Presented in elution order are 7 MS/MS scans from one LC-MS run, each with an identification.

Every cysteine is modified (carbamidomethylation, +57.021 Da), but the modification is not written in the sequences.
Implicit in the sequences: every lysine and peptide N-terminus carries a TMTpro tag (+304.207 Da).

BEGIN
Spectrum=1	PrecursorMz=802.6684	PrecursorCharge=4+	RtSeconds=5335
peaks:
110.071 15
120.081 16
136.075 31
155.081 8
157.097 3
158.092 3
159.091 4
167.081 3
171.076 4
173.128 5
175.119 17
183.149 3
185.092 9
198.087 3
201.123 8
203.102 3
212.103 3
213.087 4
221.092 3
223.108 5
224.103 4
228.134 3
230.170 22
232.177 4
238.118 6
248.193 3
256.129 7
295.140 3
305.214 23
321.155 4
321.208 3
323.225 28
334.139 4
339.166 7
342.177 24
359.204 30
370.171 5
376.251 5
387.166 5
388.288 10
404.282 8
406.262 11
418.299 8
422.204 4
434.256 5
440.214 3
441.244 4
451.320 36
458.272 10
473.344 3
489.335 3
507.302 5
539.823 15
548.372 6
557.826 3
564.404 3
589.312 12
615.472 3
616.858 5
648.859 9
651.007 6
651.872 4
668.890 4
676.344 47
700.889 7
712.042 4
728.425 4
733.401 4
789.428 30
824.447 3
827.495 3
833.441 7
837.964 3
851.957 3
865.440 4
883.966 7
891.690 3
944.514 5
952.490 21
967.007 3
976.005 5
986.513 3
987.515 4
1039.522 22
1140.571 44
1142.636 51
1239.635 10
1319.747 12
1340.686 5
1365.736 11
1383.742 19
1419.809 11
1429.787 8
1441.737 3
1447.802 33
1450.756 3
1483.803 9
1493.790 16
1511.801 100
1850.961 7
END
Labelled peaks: 175.119 (y_1 +R) | 359.204 (y_3 +PS) | 458.272 (y_4 +V) | 589.312 (y_5 +M) | 676.344 (y_6 +S) | 789.428 (y_7 +L) | 952.490 (y_8 +Y) | 1039.522 (y_9 +S) | 1140.571 (y_10 +T) | 1239.635 (y_11 +V) | 1340.686 (y_12 +T) | 1441.737 (y_13 +T) | 434.256 (b_1 +E) | 507.302 (b_3++ +M[+15.9949]K) | 1142.636 (b_4 +E) | 648.859 (b_6++ +PG) | 1383.742 (b_7 +S) | 1511.801 (b_8 +Q) | 833.441 (b_10++ +PG) | 883.966 (b_11++ +T) | 158.092 (y_1-NH3) | 342.177 (y_3-NH3) | 441.244 (y_4-NH3) | 1319.747 (b_7-CH4SO) | 1365.736 (b_7-H2O) | 1447.802 (b_8-CH4SO) | 1493.790 (b_8-H2O) | 976.005 (b_13-H2O++) | 406.262 (a_1) | 1483.803 (a_8) | 155.081 (PG internal) | 157.097 (PS-CO internal) | 167.081 (PS-H2O internal) | 173.128 (TV-CO internal) | 185.092 (PS internal) | 201.123 (TV internal) | 203.102 (TT internal) | 238.118 (PGT-H2O internal) | 256.129 (PGT internal) | 370.171 (PGSQ internal) | 136.075 (Imm-Y) | 305.214 (whole tag)
Candidate: EM[+15.9949]KEPGSQPGTTTVTSYLSMVPSR
Conf.: almost certain
Monoisotopic mass: 3206.6448 Da | Error: -0.1 ppm | Bond coverage: 19 of 23

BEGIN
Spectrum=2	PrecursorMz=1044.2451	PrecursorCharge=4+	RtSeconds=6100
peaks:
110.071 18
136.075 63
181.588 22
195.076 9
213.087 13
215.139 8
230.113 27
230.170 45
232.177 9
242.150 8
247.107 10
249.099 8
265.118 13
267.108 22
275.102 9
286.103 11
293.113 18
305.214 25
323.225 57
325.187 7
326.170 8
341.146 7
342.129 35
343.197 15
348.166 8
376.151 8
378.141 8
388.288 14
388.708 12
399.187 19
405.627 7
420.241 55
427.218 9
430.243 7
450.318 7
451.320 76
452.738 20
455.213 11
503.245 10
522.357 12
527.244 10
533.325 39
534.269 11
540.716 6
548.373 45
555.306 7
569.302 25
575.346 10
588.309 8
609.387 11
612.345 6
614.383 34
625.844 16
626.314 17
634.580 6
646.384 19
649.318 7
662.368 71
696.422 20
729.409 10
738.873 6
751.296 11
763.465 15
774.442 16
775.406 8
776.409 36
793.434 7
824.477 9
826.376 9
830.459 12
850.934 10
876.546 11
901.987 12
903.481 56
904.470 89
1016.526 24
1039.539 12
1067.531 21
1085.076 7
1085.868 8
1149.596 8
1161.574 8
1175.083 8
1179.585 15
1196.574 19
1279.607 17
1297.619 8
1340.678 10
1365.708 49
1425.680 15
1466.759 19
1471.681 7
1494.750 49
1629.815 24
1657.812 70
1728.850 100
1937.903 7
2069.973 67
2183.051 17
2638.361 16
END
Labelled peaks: 451.320 (y_1 +K) | 614.383 (y_2 +Y) | 729.409 (y_3 +D) | 830.459 (y_4 +T) | 1016.526 (y_6 +GE) | 1179.585 (y_7 +Y) | 1471.681 (y_9 +YE) | 575.346 (b_3 +AAQ) | 646.384 (b_4 +A) | 774.442 (b_5 +Q) | 903.481 (b_6 +E) | 569.302 (b_8++ +PH) | 625.844 (b_9++ +I) | 1365.708 (b_10 +D) | 1494.750 (b_11 +E) | 1657.812 (b_12 +Y) | 1728.850 (b_13 +A) | 2069.973 (b_16 +PED) | 2183.051 (b_17 +I) | 1161.574 (y_7-H2O) | 738.873 (b_11-H2O++) | 1937.903 (b_15-NH3) | 1466.759 (a_11) | 1629.815 (a_12) | 342.129 (PED internal) | 455.213 (PEDI internal) | 110.071 (Imm-H) | 136.075 (Imm-Y) | 305.214 (whole tag)
Candidate: AAQAQEPHIDEYAPEDIIEYDYEYGETDYK
Conf.: almost certain
Monoisotopic mass: 4172.9512 Da | Error: +0.0 ppm | Bond coverage: 19 of 29

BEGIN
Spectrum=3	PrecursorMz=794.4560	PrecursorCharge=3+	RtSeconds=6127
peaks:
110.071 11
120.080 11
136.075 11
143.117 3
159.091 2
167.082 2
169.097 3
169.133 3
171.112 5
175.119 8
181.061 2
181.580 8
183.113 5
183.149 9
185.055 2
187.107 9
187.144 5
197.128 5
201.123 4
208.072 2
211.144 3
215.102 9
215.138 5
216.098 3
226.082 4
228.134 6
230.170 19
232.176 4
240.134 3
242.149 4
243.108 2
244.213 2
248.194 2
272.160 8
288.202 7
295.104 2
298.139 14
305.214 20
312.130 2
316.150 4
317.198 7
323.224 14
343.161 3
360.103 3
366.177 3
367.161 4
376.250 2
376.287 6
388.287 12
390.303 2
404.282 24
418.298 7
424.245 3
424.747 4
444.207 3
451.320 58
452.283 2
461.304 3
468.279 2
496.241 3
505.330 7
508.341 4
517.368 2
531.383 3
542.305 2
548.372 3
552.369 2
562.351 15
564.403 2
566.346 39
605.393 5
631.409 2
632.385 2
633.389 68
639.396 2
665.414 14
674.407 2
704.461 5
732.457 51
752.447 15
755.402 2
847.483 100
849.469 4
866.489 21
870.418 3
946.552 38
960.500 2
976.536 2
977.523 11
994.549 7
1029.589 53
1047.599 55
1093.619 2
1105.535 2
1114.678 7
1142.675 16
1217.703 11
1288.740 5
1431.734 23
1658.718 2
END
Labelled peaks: 451.320 (y_1 +K) | 566.346 (y_2 +D) | 665.414 (y_3 +V) | 752.447 (y_4 +S) | 866.489 (y_5 +N) | 994.549 (y_6 +Q) | 1093.619 (y_7 +V) | 404.282 (b_1 +V) | 505.330 (b_2 +T) | 562.351 (b_3 +G) | 633.389 (b_4 +A) | 732.457 (b_5 +V) | 847.483 (b_6 +D) | 946.552 (b_7 +V) | 1047.599 (b_8 +T) | 1217.703 (b_10 +LG) | 1288.740 (b_11 +A) | 849.469 (y_5-NH3) | 424.747 (y_5-H2O++) | 976.536 (y_6-H2O) | 977.523 (y_6-NH3) | 1029.589 (b_8-H2O) | 1142.675 (b_9-H2O) | 376.287 (a_1) | 605.393 (a_4) | 704.461 (a_5) | 143.117 (AV-CO internal) | 169.097 (SV-H2O internal) | 171.112 (AV internal) | 183.113 (VT-H2O internal) | 187.107 (SV internal) | 187.144 (TL-CO internal) | 197.128 (TL-H2O internal) | 201.123 (VT internal) | 215.102 (VD internal) | 215.138 (TL internal) | 228.134 (VQ internal) | 242.149 (LGA internal) | 243.108 (QN internal) | 272.160 (TLG internal) | 298.139 (DVT-H2O internal) | 316.150 (DVT internal) | 343.161 (GAVD internal) | 305.214 (whole tag)
Candidate: VTGAVDVTLGAVQNSVDK
Conf.: almost certain
Monoisotopic mass: 2380.3459 Da | Error: +0.1 ppm | Bond coverage: 16 of 17

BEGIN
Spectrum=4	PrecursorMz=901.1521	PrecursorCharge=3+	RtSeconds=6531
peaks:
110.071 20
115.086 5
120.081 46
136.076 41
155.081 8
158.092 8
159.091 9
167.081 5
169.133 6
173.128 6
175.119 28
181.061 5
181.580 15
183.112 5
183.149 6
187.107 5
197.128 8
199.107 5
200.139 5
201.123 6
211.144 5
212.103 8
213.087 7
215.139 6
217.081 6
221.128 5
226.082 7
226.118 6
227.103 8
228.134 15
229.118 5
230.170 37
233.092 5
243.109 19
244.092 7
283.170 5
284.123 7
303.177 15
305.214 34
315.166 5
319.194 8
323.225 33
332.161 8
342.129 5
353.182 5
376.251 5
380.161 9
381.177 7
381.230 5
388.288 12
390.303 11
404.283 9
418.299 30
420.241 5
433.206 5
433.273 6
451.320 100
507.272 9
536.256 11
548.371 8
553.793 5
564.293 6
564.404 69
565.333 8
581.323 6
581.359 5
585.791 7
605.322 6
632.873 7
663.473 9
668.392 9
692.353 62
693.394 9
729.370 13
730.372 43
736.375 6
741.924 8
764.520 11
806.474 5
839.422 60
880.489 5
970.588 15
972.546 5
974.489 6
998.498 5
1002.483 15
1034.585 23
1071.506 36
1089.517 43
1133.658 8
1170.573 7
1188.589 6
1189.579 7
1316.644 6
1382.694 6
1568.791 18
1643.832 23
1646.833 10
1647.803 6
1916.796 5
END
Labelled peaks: 451.320 (y_1 +K) | 564.404 (y_2 +I) | 972.546 (y_6) | 736.375 (y_11++) | 1568.791 (y_12 +P) | 418.299 (b_1 +I) | 565.333 (b_2 +M[+15.9949]) | 693.394 (b_3 +Q) | 806.474 (b_4 +L) | 1034.585 (b_6 +LD) | 1133.658 (b_7 +V) | 970.588 (b_6-CH4SO) | 390.303 (a_1) | 284.123 (PGE internal) | 381.177 (PPGE internal) | 136.076 (Imm-Y) | 305.214 (whole tag)
Candidate: IM[+15.9949]QLLDVPPGEESGGYMIK
Conf.: highly likely
Monoisotopic mass: 2700.4364 Da | Error: -0.7 ppm | Bond coverage: 10 of 18

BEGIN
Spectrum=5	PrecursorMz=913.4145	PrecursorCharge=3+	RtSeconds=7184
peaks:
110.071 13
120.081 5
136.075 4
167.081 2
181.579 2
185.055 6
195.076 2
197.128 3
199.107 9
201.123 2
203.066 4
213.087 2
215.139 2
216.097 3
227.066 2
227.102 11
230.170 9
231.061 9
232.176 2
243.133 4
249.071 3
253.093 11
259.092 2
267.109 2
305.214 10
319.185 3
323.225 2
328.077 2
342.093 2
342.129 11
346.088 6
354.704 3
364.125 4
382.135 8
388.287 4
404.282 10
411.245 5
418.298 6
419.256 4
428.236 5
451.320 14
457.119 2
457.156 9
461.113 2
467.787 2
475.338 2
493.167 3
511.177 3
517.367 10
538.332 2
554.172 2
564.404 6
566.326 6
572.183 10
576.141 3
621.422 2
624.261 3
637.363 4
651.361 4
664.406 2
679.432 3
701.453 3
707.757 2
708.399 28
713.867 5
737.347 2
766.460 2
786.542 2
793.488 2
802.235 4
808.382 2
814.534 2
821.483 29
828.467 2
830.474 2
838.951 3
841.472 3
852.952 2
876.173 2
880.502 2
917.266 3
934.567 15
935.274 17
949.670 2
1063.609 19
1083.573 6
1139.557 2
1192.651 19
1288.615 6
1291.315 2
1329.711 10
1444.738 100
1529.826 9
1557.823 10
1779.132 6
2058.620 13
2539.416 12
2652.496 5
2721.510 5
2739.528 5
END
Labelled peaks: 249.071 (y_2 +DD) | 935.274 (y_8) | 419.256 (b_1 +N) | 566.326 (b_2 +F) | 637.363 (b_3 +A) | 708.399 (b_4 +A) | 821.483 (b_5 +L) | 934.567 (b_6 +L) | 1063.609 (b_7 +E) | 1192.651 (b_8 +E) | 1329.711 (b_9 +H) | 1444.738 (b_10 +D) | 1557.823 (b_11 +I) | 852.952 (b_12++ +F) | 231.061 (y_2-H2O) | 346.088 (y_3-H2O) | 461.113 (y_4-H2O) | 576.141 (y_5-H2O) | 917.266 (y_8-H2O) | 713.867 (b_10-H2O++) | 538.332 (a_2) | 793.488 (a_5) | 1529.826 (a_11) | 197.128 (VP internal) | 199.107 (PE-CO internal) | 215.139 (LE-CO internal) | 227.102 (PE internal) | 243.133 (LE internal) | 253.093 (HD internal) | 259.092 (EE internal) | 267.109 (EH internal) | 342.129 (PED internal) | 364.125 (EHD-H2O internal) | 382.135 (EHD internal) | 457.156 (PEDD internal) | 511.177 (EEHD internal) | 572.183 (PEDDD internal) | 110.071 (Imm-H) | 120.081 (Imm-F) | 305.214 (whole tag)
Candidate: NFAALLEEHDIFVPEDDDDDD
Conf.: almost certain
Monoisotopic mass: 2737.2204 Da | Error: +0.5 ppm | Bond coverage: 14 of 20

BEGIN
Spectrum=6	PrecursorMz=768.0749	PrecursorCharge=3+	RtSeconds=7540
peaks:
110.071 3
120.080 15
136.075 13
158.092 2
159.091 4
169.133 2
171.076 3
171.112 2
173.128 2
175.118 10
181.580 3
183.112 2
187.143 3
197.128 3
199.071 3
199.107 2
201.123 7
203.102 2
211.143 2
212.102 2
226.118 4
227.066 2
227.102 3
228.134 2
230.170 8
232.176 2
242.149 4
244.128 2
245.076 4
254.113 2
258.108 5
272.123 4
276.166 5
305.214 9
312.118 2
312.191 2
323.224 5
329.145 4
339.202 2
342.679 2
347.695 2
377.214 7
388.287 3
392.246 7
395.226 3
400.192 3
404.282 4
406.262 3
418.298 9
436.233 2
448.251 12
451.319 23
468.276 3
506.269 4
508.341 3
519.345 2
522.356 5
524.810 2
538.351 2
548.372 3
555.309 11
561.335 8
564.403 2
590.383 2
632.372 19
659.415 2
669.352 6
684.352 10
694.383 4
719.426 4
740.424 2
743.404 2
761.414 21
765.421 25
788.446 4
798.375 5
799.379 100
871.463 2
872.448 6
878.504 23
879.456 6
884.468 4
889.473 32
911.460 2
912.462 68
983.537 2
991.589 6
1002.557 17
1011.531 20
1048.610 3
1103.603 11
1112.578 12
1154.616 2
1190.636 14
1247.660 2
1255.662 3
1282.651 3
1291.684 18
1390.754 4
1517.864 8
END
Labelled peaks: 175.118 (y_1 +R) | 276.166 (y_2 +T) | 377.214 (y_3 +T) | 448.251 (y_4 +A) | 561.335 (y_5 +L) | 632.372 (y_6 +A) | 761.414 (y_7 +E) | 889.473 (y_8 +Q) | 1002.557 (y_9 +L) | 1103.603 (y_10 +T) | 1190.636 (y_11 +S) | 1291.684 (y_12 +T) | 1390.754 (y_13 +V) | 392.246 (b_1 +S) | 555.309 (b_2 +Y) | 684.352 (b_3 +E) | 799.379 (b_4 +D) | 912.462 (b_5 +L) | 1011.531 (b_6 +V) | 1112.578 (b_7 +T) | 158.092 (y_1-NH3) | 743.404 (y_7-H2O) | 871.463 (y_8-H2O) | 872.448 (y_8-NH3) | 436.233 (y_8-H2O++) | 1282.651 (b_9-H2O) | 884.468 (a_5) | 983.537 (a_6) | 173.128 (VT-CO internal) | 183.112 (VT-H2O internal) | 201.123 (VT internal) | 203.102 (TT internal) | 227.066 (ED-H2O internal) | 242.149 (LQ internal) | 245.076 (ED internal) | 258.108 (QE internal) | 329.145 (QEA internal) | 136.075 (Imm-Y) | 305.214 (whole tag)
Candidate: SYEDLVTSTLQEALATTR
Conf.: almost certain
Monoisotopic mass: 2301.2025 Da | Error: +0.2 ppm | Bond coverage: 17 of 17

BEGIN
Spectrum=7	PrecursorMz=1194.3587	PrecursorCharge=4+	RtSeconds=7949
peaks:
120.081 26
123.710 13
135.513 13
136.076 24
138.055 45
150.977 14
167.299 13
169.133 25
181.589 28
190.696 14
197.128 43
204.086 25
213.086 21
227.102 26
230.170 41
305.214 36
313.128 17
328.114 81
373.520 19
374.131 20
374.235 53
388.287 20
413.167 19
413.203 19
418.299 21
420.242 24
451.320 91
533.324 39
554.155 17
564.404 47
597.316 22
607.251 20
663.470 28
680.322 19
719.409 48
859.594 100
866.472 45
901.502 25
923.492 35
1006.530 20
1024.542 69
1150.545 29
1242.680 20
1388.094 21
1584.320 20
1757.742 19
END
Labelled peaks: 451.320 (y_1 +K) | 564.404 (y_2 +I) | 663.470 (y_3 +V) | 859.594 (y_5 +PV) | 420.242 (b_1 +D) | 533.324 (b_2 +I) | 719.409 (b_3 +W) | 866.472 (b_4 +F) | 923.492 (b_5 +G) | 1024.542 (b_6 +T) | 1006.530 (b_6-H2O) | 169.133 (VP-CO internal) | 197.128 (VP internal) | 213.086 (PD internal) | 227.102 (PE internal) | 328.114 (PDD internal) | 374.131 (SDGN internal) | 413.167 (PEGE internal) | 120.081 (Imm-F) | 136.076 (Imm-Y) | 305.214 (whole tag)
Candidate: DIWFGTPEGEFVSM[+15.9949]GVISDGNSYGVPDDLLYSFPVVIK
Conf.: highly likely
Monoisotopic mass: 4773.4061 Da | Error: -0.1 ppm | Bond coverage: 10 of 37

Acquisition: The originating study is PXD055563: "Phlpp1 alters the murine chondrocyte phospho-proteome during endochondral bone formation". organism=Mus musculus. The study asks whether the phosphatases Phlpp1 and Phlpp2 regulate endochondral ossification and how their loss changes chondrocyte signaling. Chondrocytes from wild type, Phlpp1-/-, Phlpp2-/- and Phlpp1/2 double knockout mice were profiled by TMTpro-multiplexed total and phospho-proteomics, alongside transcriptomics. Conditions of this sample: material: chondrocytes; extract: total protein (unenriched); fraction: 07. Cleavage enzyme: trypsin. The instrument was Orbitrap Fusion Lumos.